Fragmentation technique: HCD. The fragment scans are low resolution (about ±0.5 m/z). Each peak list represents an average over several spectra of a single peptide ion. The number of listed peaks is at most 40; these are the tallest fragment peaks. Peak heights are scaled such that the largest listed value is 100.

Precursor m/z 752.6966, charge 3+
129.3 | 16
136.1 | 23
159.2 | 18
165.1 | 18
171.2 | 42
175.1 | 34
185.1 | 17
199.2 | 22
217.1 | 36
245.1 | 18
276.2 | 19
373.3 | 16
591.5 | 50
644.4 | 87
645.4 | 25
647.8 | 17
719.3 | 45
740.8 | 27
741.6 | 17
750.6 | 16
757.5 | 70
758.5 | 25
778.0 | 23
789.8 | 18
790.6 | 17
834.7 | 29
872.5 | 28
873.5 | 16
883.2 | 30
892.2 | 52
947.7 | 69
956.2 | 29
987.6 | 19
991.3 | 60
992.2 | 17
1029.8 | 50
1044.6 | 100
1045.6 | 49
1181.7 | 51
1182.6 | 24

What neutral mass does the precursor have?
Subtract 1.00728 from the m/z and multiply the result by 3: 2255.068 Da.

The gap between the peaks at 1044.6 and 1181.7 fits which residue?
The peaks are 137.1 apart, matching histidine (H) with residue mass 137.1.

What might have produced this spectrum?
#1 TPFQDLMELHGDDIPSWVR, 0.99

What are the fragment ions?
1044.6 → y9
644.4 → y5
757.5 → y6
892.2 → y15(2+)
1181.7 → y10
1029.8 → y17(2+)
591.5 → y10(2+)
1045.6 → y9 iso1
719.3 → y18(3+)
171.2 → a2
175.1 → y1
883.2 → y15-H2O(2+)
956.2 → y16(2+)
834.7 → y14(2+)
872.5 → y7
645.4 → y5 iso1
758.5 → y6 iso1
1182.6 → y10 iso1
778.0 → y13(2+)
199.2 → b2
987.6 → y8
159.2 → imm(W)
647.8 → y11(2+)
873.5 → y7 iso1
750.6 → b13(2+)

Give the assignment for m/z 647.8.
m/z 647.8 is labelled y11(2+), which refers to the last 11 residues (LHGDDIPSWVR), charge 2+.

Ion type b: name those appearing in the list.
b2 and b13.

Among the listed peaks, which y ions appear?
y1, y5, y6, y7, y8, y9, y10, y11, y13, y14, y15, y16, y17 and y18.

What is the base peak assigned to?
The identity of the m/z 1044.6 peak is y9: the last 9 residues (GDDIPSWVR), charge 1+.